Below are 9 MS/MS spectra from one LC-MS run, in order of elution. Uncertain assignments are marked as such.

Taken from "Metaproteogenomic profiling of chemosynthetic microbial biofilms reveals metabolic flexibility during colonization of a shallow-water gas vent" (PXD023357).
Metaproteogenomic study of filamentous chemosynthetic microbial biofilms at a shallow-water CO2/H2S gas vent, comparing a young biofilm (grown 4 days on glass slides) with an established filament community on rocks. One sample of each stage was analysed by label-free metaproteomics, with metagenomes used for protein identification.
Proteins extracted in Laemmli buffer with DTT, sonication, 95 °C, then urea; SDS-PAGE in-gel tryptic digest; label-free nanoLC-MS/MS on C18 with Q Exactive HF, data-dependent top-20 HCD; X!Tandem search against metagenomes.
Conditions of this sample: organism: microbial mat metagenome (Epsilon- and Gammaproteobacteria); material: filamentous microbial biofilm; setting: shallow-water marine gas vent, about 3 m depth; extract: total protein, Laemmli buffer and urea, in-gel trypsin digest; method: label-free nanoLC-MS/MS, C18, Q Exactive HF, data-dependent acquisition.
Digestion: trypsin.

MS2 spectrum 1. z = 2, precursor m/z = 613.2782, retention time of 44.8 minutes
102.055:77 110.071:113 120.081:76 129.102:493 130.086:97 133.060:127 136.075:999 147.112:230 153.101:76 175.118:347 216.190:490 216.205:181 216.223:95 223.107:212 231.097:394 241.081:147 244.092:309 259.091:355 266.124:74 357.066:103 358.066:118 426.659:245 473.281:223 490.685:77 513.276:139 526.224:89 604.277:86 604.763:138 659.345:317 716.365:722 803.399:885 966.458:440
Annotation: 175.12 (y1), 473.28 (y4), 659.35 (y6), 716.37 (y7), 803.40 (y8), 966.46 (y9), 259.09 (b2), 241.08 (b2-H2O), 102.06 (a1), 231.10 (a2), 244.09 (internal-GGE), 136.08 (imm. Y)
Sequence: EEYSGGEGQLR at M+1
How sure: 0.99

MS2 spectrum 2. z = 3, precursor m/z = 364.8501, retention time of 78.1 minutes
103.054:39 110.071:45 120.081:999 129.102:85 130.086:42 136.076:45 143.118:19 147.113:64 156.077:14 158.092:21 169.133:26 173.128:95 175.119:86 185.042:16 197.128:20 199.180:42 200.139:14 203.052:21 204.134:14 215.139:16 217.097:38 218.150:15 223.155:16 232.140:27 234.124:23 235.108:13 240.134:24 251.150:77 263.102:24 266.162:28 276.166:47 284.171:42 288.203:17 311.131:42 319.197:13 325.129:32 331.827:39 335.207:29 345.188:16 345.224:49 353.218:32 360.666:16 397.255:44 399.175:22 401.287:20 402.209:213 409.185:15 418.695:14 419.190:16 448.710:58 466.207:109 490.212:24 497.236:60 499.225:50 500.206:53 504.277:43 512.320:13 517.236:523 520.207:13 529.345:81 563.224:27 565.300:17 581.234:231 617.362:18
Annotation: 175.12 (y1), 232.14 (y2), 345.22 (y3), 399.18 (y7²⁺), 448.71 (y8²⁺), 497.24 (y9²⁺), 331.83 (y9³⁺), 197.13 (b2), 353.22 (b4), 158.09 (y1-NH3), 335.21 (b4-H2O), 169.13 (a2)
Sequence: VPVGEEVLGR and a calcium ion in place of two protons (+37.947 Da), position not fixed by the fragments
How sure: 0.40
Next best: another sequence or form - 0.60

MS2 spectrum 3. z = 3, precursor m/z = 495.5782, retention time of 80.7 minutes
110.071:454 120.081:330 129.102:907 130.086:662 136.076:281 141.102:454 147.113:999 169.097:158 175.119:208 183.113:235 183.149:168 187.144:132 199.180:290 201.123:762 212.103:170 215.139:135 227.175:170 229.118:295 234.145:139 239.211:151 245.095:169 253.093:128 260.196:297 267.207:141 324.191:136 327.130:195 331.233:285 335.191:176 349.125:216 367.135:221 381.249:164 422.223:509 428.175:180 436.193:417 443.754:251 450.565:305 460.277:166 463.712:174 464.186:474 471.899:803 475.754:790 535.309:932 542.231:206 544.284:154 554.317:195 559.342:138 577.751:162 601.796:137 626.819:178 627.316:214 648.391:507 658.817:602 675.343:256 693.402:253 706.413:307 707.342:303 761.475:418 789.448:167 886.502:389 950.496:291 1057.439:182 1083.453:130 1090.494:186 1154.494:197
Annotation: no ion series assigned
Sequence: no peptide assigned

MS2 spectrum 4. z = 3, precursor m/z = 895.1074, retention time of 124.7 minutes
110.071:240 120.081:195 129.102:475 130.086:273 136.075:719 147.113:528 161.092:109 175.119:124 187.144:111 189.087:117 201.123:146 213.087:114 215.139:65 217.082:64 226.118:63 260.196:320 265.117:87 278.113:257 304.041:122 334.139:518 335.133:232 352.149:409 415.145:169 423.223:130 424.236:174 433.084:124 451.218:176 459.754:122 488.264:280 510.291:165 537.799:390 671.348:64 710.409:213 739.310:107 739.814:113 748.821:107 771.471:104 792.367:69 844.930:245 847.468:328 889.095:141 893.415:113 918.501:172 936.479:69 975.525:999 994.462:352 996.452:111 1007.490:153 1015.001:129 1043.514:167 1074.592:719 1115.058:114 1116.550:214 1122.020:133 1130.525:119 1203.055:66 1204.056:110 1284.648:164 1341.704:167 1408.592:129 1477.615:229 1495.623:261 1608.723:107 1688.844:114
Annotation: 147.11 (y1), 260.20 (y2), 510.29 (y4), 710.41 (y6), 847.47 (y7), 424.24 (y7²⁺), 918.50 (y8), 459.75 (y8²⁺), 975.53 (y9), 488.26 (y9²⁺), 1074.59 (y10), 537.80 (y10²⁺), 1688.84 (y16), 844.93 (y16²⁺), 1116.55 (y21²⁺), 189.09 (b2), 352.15 (b3), 451.22 (b4), 792.37 (b7), 893.42 (b8), 994.46 (b9), 1408.59 (b13), 1495.62 (b14), 1608.72 (b15), 1130.53 (b22²⁺), 129.10 (y1-H2O), 130.09 (y1-NH3), 334.14 (b3-H2O), 1477.62 (b14-H2O), 739.31 (b14-H2O²⁺), 1203.06 (b23-H2O²⁺), 161.09 (a2), 423.22 (a4), 889.10 (precursor-NH3³⁺), 201.12 (internal-SI), 213.09 (internal-PD), 265.12 (internal-TY), 415.15 (internal-PDSD), 110.07 (imm. H), 120.08 (imm. F), 136.08 (imm. Y), 739.81 (b14-H2O²⁺ 13C)
Sequence: STYVFGHTTPDSDSIVGAHSLSYLK at M+1
How sure: 0.99

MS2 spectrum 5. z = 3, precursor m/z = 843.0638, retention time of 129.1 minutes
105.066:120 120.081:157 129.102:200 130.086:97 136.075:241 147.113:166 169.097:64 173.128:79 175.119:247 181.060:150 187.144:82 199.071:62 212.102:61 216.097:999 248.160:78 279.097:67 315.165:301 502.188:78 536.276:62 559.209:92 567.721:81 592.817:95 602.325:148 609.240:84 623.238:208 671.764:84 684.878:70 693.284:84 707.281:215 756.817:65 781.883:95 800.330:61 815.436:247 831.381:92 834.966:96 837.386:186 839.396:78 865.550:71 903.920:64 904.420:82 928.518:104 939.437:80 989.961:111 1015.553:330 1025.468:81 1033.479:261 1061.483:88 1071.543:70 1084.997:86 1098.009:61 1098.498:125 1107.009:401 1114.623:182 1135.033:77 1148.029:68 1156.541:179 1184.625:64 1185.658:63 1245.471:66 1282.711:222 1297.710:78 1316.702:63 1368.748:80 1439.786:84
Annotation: 175.12 (y1), 602.33 (y5), 815.44 (y7), 928.52 (y8), 1015.55 (y9), 1114.62 (y10), 1185.66 (y11), 1282.71 (y12), 839.40 (y15²⁺), 903.92 (y16²⁺), 939.44 (y17²⁺), 989.96 (y18²⁺), 1033.48 (y19²⁺), 1107.01 (y20²⁺), 1156.54 (y21²⁺), 216.10 (b2), 315.17 (b3), 1245.47 (b11), 1098.01 (y20-H2O²⁺), 1098.50 (y20-NH3²⁺), 1148.03 (y21-NH3²⁺), 199.07 (b2-NH3), 837.39 (precursor-NH3³⁺), 169.10 (internal-PA), 120.08 (imm. F), 904.42 (y16²⁺ 13C)
Sequence: SQVFSTAEDNQPAVSINVLQGER with a calcium ion in place of two protons (+37.947 Da); the site is not settled
How sure: 0.90

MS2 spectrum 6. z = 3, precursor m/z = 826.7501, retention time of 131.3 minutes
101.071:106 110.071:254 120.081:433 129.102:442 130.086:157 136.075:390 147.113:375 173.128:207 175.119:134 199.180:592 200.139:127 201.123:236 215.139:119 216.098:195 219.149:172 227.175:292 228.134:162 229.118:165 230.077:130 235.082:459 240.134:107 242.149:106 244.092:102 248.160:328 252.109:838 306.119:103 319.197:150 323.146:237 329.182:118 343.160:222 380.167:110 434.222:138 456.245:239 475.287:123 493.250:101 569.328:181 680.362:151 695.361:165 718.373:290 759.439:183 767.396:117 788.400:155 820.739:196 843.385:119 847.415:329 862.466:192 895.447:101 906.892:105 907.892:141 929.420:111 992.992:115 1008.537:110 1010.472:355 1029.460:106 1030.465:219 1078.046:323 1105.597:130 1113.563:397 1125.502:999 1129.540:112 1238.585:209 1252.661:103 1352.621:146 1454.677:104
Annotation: 147.11 (y1), 248.16 (y2), 319.20 (y3), 434.22 (y4), 895.45 (y8), 1008.54 (y9), 252.11 (b2), 323.15 (b3), 380.17 (b4), 493.25 (b5), 129.10 (y1-H2O), 130.09 (y1-NH3), 235.08 (b2-NH3), 306.12 (b3-NH3), 228.13 (internal-GLG), 242.15 (internal-AGL), 110.07 (imm. H), 120.08 (imm. F), 136.08 (imm. Y)
Sequence: NHAGLGLFYDHDKLNSIFDATK at M+2
How sure: 0.90

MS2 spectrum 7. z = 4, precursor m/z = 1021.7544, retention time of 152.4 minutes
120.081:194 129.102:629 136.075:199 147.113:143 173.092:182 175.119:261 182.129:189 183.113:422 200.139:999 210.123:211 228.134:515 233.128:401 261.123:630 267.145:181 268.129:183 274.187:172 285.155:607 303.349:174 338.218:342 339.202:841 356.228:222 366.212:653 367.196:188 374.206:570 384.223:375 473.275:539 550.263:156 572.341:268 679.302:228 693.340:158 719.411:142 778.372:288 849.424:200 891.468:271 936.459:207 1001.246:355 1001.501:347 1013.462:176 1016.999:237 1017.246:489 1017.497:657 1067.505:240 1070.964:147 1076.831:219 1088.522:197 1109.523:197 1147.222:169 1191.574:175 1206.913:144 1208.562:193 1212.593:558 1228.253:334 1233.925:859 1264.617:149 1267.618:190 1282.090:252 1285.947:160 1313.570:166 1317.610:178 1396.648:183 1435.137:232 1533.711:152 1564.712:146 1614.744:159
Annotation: 175.12 (y1), 274.19 (y2), 550.26 (y4), 679.30 (y5), 778.37 (y6), 891.47 (y7), 1264.62 (y10), 228.13 (b2), 285.16 (b3), 384.22 (b4), 210.12 (b2-H2O), 267.15 (b3-H2O), 268.13 (b3-NH3), 366.21 (b4-H2O), 367.20 (b4-NH3), 200.14 (a2), 356.23 (a4), 1017.00 (precursor-NH3⁴⁺), 374.21 (internal-PYI), 473.28 (internal-VPYI), 120.08 (imm. F), 136.08 (imm. Y), 1017.25 (precursor-NH3⁴⁺ 13C), 1017.50 (precursor-NH3⁴⁺ 13C2)
Sequence: QVGVPYIVIFLN[Deamidated]KEDQLDDEDKEEMLELVEM[Oxidation]EVR at M+2
How sure: 0.65
Next best: QVGVPYIVIFLNKEDQ[Deamidated]LDDEDKEEMLELVEM[Oxidation]EVR at M+2 - 0.15; another sequence or form - 0.20

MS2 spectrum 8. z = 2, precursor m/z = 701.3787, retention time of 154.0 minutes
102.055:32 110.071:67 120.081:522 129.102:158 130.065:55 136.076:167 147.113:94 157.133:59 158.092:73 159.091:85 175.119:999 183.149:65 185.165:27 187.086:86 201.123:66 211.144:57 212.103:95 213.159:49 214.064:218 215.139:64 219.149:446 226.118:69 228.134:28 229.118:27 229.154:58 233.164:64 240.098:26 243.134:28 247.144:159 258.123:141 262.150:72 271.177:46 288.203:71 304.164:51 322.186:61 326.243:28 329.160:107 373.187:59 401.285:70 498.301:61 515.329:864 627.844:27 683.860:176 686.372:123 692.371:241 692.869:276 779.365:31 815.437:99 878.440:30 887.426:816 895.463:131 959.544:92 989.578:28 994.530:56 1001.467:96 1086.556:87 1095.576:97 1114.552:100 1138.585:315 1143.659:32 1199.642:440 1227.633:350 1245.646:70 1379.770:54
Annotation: 175.12 (y1), 288.20 (y2), 401.29 (y3), 515.33 (y4), 627.84 (y11²⁺), 247.14 (b2), 304.16 (b3), 887.43 (b8), 1001.47 (b9), 1114.55 (b10), 1227.63 (b11), 158.09 (y1-NH3), 271.18 (y2-NH3), 498.30 (y4-NH3), 895.46 (y7-NH3), 994.53 (y8-NH3), 1138.59 (y10-NH3), 373.19 (b4-H2O), 219.15 (a2), 1086.56 (a10), 1199.64 (a11), 692.37 (precursor-H2O²⁺), 692.87 (precursor-NH3²⁺), 228.13 (internal-NL), 120.08 (imm. F)
Sequence: FVGSVFIDNLLR + a sodium ion in place of a proton (+21.982 Da) (site open)
How sure: 0.90

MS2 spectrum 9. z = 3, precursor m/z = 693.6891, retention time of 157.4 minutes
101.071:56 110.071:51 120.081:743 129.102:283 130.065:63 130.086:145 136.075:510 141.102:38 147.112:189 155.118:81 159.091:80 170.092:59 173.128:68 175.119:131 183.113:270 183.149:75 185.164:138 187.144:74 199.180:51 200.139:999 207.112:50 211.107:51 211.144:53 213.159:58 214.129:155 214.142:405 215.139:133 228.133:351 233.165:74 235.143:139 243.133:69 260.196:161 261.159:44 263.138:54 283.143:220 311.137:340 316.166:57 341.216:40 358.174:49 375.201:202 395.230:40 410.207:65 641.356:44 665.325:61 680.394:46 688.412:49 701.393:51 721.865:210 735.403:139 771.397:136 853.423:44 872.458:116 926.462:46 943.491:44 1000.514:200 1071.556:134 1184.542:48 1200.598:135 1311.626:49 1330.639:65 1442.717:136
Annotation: no ion series assigned
Sequence: unknown